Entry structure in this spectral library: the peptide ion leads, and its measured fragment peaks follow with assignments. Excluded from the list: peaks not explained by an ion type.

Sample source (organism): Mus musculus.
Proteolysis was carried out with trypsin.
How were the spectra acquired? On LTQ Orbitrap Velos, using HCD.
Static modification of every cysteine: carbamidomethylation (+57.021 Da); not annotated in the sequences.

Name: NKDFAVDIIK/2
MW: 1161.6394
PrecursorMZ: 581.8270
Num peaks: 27
84.081 59 imm(K-NH3)
86.097 79 imm(L/I)
87.056 5 a1
88.039 9 imm(D)
101.107 3 imm(K)
120.081 21 imm(F)
129.102 100 y1-H2O
130.086 27 y1-NH3
147.113 45 y1
225.132 3 b2-H2O
226.118 22 b2-NH3
242.187 3 y2-H2O
243.145 9 b2
260.197 20 y2
286.140 15 internal-AVD
334.139 21 internal-DFA
340.159 4 b3-H2O
341.143 8 b3-NH3
358.171 8 b3
373.280 7 y3
433.207 15 internal-DFAV
488.316 7 y4
576.275 3 b5
587.386 4 y5
658.418 4 y6
790.381 5 b7
920.501 6 y8
Probability: 99%